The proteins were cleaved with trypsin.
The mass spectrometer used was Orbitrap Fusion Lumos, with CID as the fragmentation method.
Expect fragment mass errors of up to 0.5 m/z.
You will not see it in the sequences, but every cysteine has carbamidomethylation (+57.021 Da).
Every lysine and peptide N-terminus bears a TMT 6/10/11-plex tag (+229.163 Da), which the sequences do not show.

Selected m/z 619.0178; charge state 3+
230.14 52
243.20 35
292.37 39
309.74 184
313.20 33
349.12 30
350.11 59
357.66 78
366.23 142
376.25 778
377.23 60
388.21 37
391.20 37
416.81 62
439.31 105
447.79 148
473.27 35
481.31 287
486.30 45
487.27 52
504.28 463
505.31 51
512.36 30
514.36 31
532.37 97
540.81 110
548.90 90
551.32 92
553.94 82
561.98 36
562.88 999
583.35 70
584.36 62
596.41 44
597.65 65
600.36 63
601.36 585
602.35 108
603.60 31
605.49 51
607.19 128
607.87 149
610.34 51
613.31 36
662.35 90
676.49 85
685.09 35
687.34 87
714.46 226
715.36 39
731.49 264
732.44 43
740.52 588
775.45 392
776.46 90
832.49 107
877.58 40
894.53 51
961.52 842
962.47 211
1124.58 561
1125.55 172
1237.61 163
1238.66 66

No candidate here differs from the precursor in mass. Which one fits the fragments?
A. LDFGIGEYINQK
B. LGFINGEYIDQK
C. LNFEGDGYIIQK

A, i.e. LDFGIGEYINQK. The matched b and y ions number 17 for A, 7 for B and 7 for C.

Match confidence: 99%
Annotated peaks:
b_8++: 562.88
b_7+: 961.52
y_1+: 376.25
b_11++: 740.52
y_3-NH3+: 601.36
b_8+: 1124.58
y_2+: 504.28
b_5+: 775.45
b_7++: 481.31
y_4+: 731.49
y_4-NH3+: 714.46
b_7+ M+1: 962.47
y_3++: 309.74
b_8+ M+1: 1125.55
b_9+: 1237.61
y_5++: 447.79
y_4++: 366.23
y_7++: 540.81
y_3-NH3+ M+1: 602.35
b_6+: 832.49
b_4+: 662.35
b_5+ M+1: 776.46
b_10++: 676.49
b_8-H2O++: 553.94
b_9+ M+1: 1238.66
y_3-H2O+: 600.36
b_6++: 416.81
y_1+ M+1: 377.23
y_2-NH3+: 487.27
y_2+ M+1: 505.31
b_3+: 605.49
b_9-H2O++: 610.34
y_5+: 894.53
y_2-H2O+: 486.30
y_4+ M+1: 732.44
y_5-NH3+: 877.58
y_4-NH3+ M+1: 715.36
y_6++: 512.36